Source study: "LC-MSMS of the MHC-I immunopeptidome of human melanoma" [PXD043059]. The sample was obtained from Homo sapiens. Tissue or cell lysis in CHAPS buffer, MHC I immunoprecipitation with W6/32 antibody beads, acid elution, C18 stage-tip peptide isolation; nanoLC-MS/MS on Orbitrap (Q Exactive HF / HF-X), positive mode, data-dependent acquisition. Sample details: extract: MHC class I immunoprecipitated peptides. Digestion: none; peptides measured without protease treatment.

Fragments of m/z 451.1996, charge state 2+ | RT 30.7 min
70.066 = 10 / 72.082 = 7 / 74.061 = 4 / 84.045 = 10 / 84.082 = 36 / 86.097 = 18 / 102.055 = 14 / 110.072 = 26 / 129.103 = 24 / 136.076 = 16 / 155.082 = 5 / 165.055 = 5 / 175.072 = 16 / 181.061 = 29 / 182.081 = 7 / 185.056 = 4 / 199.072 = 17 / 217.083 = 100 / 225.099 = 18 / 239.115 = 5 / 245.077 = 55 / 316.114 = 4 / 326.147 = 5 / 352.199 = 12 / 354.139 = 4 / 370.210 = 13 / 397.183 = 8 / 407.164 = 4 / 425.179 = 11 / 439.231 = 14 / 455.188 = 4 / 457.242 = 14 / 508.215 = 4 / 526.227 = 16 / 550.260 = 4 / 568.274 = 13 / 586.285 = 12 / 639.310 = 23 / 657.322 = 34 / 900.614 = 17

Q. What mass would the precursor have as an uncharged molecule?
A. 900.385 Da, i.e. (m/z − 1.00728) × 2.

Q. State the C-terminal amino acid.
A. L/I (leucine or isoleucine).

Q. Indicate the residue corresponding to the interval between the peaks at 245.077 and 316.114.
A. The gap equals 71.037 and corresponds to alanine (A), which has a residue mass of 71.037.

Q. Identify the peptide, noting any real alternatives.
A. DEAESHTL
Assignment confidence: 0.99

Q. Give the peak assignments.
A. 74.061 = immonium T, 84.045 = immonium E-18, 86.097 = immonium L/I, 102.055 = immonium E, 110.072 = immonium H, 217.083 = a2, 225.099 = int. SH, 239.115 = int. HT, 245.077 = b2, 316.114 = b3, 326.147 = int. SHT, 352.199 = y3-18, 354.139 = int. ESH, 370.210 = y3, 425.179 = int. AESH, 439.231 = y4-18, 455.188 = int. ESHT, 457.242 = y4, 568.274 = y5-18, 586.285 = y5, 639.310 = y6-18, 657.322 = y6

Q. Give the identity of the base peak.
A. m/z: 217.083 | Ion: a2 | Description: the first 2 residues (DE), charge 1+, minus CO

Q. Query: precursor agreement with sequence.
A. By calculation the m/z is 451.1985, which means an error of +2.4 ppm.